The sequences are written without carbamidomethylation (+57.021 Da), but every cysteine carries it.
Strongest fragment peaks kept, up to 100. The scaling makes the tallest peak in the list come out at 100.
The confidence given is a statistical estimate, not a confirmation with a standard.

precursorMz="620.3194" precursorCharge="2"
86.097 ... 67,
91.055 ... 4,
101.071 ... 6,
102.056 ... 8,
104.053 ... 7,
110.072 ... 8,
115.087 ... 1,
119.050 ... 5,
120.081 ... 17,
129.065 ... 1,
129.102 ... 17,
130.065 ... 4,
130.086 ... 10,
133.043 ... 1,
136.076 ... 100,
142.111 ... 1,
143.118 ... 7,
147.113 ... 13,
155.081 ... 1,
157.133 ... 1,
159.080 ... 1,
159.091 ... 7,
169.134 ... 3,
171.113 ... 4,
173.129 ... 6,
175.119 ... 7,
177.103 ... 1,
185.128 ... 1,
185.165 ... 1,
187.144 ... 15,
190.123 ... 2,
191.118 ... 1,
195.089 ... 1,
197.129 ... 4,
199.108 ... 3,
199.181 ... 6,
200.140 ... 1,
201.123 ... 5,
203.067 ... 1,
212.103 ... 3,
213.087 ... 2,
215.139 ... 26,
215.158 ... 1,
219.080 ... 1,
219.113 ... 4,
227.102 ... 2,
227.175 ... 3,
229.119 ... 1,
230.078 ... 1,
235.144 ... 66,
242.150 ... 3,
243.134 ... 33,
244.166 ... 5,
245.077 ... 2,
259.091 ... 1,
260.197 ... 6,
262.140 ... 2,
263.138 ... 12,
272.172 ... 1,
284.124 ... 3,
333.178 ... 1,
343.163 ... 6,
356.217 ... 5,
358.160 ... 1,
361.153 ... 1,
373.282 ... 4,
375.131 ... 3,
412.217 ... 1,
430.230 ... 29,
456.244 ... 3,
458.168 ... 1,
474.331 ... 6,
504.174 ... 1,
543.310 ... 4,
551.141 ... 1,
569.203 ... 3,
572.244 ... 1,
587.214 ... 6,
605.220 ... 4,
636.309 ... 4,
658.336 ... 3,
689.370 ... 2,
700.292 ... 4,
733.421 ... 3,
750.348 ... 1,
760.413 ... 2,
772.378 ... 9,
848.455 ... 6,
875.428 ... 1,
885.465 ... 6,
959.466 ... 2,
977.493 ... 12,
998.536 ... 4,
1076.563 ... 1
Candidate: YVEDMQTILK
Certainty: high, 99%
Other candidates: none in contention
Modifications: none
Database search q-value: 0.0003
Protein match: AB hydrolase-1 domain-containing protein (LOC100809126, I1JME3)
Taxon: Glycine max
Assignments: 86.097 imm(L/I) | 101.071 imm(Q) | 102.056 imm(E) | 104.053 imm(M) | 129.102 y1-H2O | 130.086 y1-NH3 | 136.076 imm(Y) | 147.113 y1 | 187.144 int(TI-CO) | 197.129 int(TI-H2O) | 199.181 int(IL-CO) | 201.123 int(VE-CO) | 215.139 int(TI) | 227.175 int(IL) | 229.119 int(VE) | 235.144 a2 | 245.077 int(ED) | 260.197 y2 | 263.138 b2 | 361.153 int(MQT) | 373.282 y3 | 375.131 int(DMQ) | 474.331 y4 | 504.174 int(EDMQ) | 733.421 y6 | 848.455 y7 | 977.493 y8 | 1076.563 y9
Looks chimeric with: IEIINDLPADK (2+, m/z 620.84): 243.134 b2 | 262.140 y2 | 333.178 y3 | 356.217 b3 | 430.230 y4 | 543.310 y5 | 658.336 y6 | 772.378 y7 | 885.465 y8

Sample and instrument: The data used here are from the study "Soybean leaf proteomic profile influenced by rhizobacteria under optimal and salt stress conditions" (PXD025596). Sampled organism(s): Glycine max. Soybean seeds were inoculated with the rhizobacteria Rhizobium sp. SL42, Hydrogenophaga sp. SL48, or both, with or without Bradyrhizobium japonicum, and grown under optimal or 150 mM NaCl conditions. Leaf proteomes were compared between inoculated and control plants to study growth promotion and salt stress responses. Leaf protein extracted with a plant total protein kit after methanol/acetone washes, tryptic digestion, shotgun LC-MS/MS on Orbitrap, Mascot search against soybean RefSeq. Digestion enzyme: trypsin. Mass spectrometer used: Q Exactive HF.